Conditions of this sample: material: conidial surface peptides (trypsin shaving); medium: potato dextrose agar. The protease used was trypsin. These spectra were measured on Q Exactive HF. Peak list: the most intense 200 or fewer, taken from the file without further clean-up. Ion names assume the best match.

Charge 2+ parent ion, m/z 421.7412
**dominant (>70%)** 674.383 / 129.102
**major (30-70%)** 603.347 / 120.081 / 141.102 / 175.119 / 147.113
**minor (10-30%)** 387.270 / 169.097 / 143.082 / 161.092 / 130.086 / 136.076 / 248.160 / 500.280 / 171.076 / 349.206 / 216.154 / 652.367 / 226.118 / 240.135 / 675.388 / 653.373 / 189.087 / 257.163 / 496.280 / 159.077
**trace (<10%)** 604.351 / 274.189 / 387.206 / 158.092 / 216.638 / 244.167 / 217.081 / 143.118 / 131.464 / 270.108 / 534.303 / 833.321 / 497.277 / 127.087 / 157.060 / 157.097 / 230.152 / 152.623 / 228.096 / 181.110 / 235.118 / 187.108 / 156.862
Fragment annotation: 175.119 y1; 274.189 y2; 387.270 y3; 603.347 y5; 674.383 y6; 169.097 b2; 240.135 b3; 158.092 y1-NH3; 257.163 y2-NH3; 141.102 a2; 604.351 y5 iso1; 675.388 y6 iso1
Putative IDs:
1. APASELVR [0.98]
Modified residues: none; Chemical formula: C36H63N11O12; Calculated monoisotopic mass: 841.4658 Da; Explained intensity: 39%